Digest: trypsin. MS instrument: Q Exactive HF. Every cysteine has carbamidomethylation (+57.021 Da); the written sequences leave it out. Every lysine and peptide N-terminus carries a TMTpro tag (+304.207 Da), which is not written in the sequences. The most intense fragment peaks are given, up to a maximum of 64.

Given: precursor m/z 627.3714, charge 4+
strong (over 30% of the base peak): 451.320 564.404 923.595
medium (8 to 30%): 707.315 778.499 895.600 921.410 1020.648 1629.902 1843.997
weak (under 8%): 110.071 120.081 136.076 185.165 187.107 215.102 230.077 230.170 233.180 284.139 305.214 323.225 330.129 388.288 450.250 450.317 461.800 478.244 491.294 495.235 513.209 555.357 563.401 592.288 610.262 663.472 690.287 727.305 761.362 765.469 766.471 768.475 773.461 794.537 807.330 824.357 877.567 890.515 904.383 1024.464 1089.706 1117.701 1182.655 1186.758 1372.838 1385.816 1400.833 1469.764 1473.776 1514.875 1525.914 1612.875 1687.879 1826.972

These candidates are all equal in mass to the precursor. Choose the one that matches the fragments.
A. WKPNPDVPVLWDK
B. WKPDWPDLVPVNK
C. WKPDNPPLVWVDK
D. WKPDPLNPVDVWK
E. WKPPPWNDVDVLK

WKPPPWNDVDVLK, candidate E. Ion types: b and y; matched: 4 for A, 4 for B, 4 for C, 4 for D and 13 for E.

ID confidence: confident
Annotated peaks: 187.107 internal DV-CO, 215.102 internal DV, 230.077 internal ND, 284.139 internal PW, 305.214 intact tag, 330.129 internal DVD, 451.320 y_1+, 478.244 internal PPPW, 491.294 b_1+, 495.235 internal PPWN, 513.209 internal PWND, 564.404 y_2+, 592.288 internal PPPWN, 610.262 internal PPWND, 663.472 y_3+, 707.315 internal PPPWND, 727.305 internal PWNDVD, 778.499 y_4+, 877.567 y_5+, 895.600 a_2+, 923.595 b_2+, 1020.648 b_3+, 1089.706 a_4+, 1117.701 b_4+, 1372.838 a_6+, 1400.833 b_6+, 1514.875 b_7+, 1612.875 b_8-NH3+, 1629.902 b_8+, 1826.972 b_10-NH3+, 1843.997 b_10+